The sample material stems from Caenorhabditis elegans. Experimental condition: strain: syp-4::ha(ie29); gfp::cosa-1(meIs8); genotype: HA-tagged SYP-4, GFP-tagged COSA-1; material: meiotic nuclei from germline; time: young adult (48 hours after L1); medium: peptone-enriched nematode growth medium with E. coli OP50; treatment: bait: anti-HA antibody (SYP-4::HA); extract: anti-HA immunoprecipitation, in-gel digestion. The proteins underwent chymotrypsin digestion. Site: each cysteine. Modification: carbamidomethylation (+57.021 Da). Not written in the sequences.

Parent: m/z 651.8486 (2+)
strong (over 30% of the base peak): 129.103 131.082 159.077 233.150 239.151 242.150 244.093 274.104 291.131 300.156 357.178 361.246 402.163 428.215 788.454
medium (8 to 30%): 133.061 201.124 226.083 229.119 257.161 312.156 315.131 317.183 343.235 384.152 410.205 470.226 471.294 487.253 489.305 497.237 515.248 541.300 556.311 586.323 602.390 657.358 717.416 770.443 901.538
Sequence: SADQLADLQKTL
Certainty: 0.99
Intensity explained: 76%; Source protein: CUE domain-containing protein (CELE_Y71F9AL.9, Q9N4I3); Protein positions: 250-261; Stretches of unproven order: S1-A2, T11-L12
Assignments:
| m/z | ion |
|---|---|
| 244.09 | internal DQ |
| 159.08 | b2 |
| 361.25 | y3 |
| 131.08 | a2 |
| 274.10 | b3 |
| 788.45 | y7 |
| 428.22 | internal ADQL |
| 300.16 | internal LAD |
| 242.15 | internal QL |
| 402.16 | b4 |
| 357.18 | internal DQL |
| 233.15 | y2 |
| 471.29 | y4-18 |
| 770.44 | y7-18 |
| 257.16 | internal QK |
| 717.42 | y6 |
| 901.54 | y8 |
| 515.25 | b5 |
| 489.31 | y4 |
| 602.39 | y5 |
| 229.12 | internal DL |
| 497.24 | b5-18 |
| 315.13 | internal ADQ |
| 201.12 | internal DL-28 |
| 343.24 | y3-18 |
| 487.25 | a5 |
| 384.15 | b4-18 |